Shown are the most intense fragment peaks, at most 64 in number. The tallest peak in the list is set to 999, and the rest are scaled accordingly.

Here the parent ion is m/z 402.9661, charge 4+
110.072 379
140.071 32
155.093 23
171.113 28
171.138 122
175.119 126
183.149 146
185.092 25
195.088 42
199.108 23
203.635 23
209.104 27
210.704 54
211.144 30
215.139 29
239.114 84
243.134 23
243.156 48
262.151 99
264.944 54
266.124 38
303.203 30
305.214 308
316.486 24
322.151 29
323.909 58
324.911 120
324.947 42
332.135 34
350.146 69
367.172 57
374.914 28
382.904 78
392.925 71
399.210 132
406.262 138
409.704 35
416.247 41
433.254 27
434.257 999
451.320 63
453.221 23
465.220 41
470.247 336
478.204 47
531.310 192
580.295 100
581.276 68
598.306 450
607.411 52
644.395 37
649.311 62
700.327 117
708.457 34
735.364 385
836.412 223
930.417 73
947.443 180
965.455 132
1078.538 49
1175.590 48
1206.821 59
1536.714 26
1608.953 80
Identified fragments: 175.119 = y1 | 262.151 = y2 | 399.210 = y3 | 470.247 = y4 | 598.306 = y5 | 735.364 = y6 | 836.412 = y7 | 965.455 = y8 | 1078.538 = y9 | 1175.590 = y10 | 434.257 = b1 | 531.310 = b2 | 644.395 = b3 | 453.221 = y4-NH3 | 580.295 = y5-H2O | 581.276 = y5-NH3 | 409.704 = y7-H2O++ | 947.443 = y8-H2O | 406.262 = a1 | 183.149 = int PI-CO | 209.104 = int AH | 211.144 = int PI | 215.139 = int IE-CO | 239.114 = int TH | 243.134 = int IE | 266.124 = int HQ | 367.172 = int THQ | 110.072 = Imm-H | 305.214 = intact tag
Peptide call: [TMTpro]-EPIETHQAHSR
Confidence: secure, 99%
Mods: a TMTpro tag on the N-terminus | Elemental formula: C62[13C]7H110N20[15N]2O22 | Calculated monoisotopic mass: 1607.8341 Da | Error: +0.8 ppm | Explained intensity: 73% | Backbone bonds with an ion: 10 of 10 | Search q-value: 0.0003 | Taxon: Python bivittatus

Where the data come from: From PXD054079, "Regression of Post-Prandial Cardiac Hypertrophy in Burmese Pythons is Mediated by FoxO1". Sampled organism(s): Python bivittatus. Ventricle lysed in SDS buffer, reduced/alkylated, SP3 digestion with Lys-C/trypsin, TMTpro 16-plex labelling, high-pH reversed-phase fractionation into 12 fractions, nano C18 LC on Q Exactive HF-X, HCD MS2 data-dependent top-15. Experimental condition: material: heart ventricle tissue; mixed: pooled feeding timepoints (TMT multiplex). Enzyme used for proteolysis: trypsin. Measurements were performed with Q Exactive HF-X as the instrument. The peak lists were processed by MaxQuant, which moves fragments of known charge to their 1+ m/z.